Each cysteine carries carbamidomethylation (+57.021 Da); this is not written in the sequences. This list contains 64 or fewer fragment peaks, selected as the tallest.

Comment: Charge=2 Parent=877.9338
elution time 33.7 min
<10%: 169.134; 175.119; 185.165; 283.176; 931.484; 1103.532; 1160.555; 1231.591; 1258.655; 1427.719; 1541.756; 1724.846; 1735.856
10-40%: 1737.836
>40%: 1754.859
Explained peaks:
* 175.119 = y_1
* 1754.859 = precursor
Candidate sequences:
* RISIGGGSCAISGGYGSR: 60%
Neutral mass: 1753.853 Da

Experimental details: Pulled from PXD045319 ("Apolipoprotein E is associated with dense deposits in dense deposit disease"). This sample is of Homo sapiens origin. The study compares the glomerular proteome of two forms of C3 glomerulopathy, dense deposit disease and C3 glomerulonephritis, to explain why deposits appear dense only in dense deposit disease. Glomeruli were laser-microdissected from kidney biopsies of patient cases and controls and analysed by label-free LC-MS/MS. Conditions of this sample: material: laser-microdissected glomeruli (FFPE kidney biopsy); clinical group: dense deposit disease. Proteolysis: trypsin.